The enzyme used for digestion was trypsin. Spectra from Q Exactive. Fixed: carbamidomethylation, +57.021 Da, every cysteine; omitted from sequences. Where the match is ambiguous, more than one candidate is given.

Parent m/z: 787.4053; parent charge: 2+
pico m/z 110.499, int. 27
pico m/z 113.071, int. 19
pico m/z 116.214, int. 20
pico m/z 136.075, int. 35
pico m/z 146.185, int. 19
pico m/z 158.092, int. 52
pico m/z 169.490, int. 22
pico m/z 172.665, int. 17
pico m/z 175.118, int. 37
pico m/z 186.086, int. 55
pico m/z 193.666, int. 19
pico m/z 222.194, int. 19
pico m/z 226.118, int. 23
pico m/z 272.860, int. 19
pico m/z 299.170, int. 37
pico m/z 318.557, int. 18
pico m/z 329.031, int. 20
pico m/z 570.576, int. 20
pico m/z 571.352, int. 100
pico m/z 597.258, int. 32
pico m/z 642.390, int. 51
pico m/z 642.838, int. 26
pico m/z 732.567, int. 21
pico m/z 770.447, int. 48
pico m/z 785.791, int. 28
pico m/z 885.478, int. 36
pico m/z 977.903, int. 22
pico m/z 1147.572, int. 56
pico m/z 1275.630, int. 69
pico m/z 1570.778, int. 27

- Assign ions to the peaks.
  - a2, 158.092
- y1, 175.118
- b2, 186.086
- b3, 299.170
- y5, 571.352
- y6, 642.390
- y7, 770.447
- y8, 885.478
- y10, 1147.572
- y12, 1275.630

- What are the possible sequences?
  NALGADFDQAPSLVR - 0.99

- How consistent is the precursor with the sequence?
  The calculated m/z comes out at 787.4021, for an error of +4.1 ppm.